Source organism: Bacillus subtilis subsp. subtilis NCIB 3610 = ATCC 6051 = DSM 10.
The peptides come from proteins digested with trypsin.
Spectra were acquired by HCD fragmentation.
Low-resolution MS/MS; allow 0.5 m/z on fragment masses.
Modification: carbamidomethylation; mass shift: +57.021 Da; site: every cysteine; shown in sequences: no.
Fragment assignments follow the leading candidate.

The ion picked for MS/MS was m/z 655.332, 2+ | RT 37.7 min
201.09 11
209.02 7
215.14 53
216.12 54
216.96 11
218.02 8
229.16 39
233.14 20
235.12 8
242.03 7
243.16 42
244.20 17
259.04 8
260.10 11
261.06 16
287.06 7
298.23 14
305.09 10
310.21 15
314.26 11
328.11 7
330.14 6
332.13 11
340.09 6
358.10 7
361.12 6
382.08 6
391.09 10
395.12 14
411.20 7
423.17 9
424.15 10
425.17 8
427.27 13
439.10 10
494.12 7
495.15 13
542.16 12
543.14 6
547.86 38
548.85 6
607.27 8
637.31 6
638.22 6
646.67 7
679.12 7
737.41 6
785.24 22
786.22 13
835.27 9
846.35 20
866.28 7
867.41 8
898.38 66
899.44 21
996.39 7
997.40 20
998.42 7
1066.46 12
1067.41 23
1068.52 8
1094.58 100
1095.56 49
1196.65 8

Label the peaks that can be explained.
b2 (216.12), y3 or b4-NH3 (395.12), y4 (542.16), y9²⁺ (547.86), b6-NH3 (637.31), y5-H2O (638.22), y6 (785.24), y6 M+1 (786.22), y7 (898.38), y7 M+1 (899.44), y8 (997.40), y8 M+1 (998.42), y9 (1094.58), y9 M+1 (1095.56)

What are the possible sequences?
SQPVLENFYGR (confidence 99%)